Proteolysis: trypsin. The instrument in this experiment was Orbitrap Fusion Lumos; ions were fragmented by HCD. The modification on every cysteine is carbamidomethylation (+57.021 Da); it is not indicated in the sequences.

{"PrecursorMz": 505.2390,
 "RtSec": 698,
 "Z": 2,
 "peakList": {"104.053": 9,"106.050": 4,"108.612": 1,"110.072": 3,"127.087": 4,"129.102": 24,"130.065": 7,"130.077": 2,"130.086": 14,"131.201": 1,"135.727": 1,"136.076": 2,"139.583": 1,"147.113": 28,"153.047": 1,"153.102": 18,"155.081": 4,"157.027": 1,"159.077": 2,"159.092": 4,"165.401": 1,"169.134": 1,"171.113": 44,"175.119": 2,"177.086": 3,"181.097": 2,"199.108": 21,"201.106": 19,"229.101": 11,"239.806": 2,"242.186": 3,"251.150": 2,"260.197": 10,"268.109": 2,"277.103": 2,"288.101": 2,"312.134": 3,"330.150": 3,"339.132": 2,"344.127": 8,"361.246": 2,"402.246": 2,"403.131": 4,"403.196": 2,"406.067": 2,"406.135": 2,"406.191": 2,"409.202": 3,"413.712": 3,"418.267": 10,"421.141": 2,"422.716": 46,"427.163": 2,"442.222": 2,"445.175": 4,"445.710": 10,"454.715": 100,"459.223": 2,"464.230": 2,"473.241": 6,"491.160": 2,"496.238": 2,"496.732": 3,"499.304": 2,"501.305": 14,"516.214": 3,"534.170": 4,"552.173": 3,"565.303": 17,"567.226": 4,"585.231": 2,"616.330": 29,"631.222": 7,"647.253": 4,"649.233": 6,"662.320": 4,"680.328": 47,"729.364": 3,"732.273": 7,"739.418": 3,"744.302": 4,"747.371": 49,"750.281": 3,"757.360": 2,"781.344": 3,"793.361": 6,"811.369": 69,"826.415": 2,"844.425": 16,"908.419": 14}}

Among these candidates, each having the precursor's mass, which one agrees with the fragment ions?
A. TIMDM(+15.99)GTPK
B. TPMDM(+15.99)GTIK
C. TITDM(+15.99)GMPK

Final answer: B, TPMDM(+15.99)GTIK. Series b and y, matched ions: 3 for A, 15 for B and 3 for C.

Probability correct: 99%
Identified fragments:
104.053	M immonium
129.102	y1-H2O
130.086	y1-NH3
147.113	y1
159.077	int. GT
171.113	a2
181.097	b2-H2O
199.108	b2
201.106	int. PM-CO
229.101	int. PM
242.186	y2-H2O
260.197	y2
330.150	b3
344.127	int. PMD
361.246	y3
406.191	y7 2+
418.267	y4
421.141	int. DM(+15.99)GT
422.716	y8-CH4SO 2+
427.163	b4-H2O
445.175	b4
445.710	y8-H2O 2+
454.715	y8 2+
473.241	precursor-CH4SO 2+
491.160	int. PMDM(+15.99)
496.238	precursor-H2O 2+
501.305	y5-CH4SO
565.303	y5
585.231	b6-CH4SO
616.330	y6-CH4SO
631.222	b6-H2O
649.233	b6
662.320	y6-H2O
680.328	y6
732.273	b7-H2O
747.371	y7-CH4SO
750.281	b7
793.361	y7-H2O
811.369	y7
844.425	y8-CH4SO
908.419	y8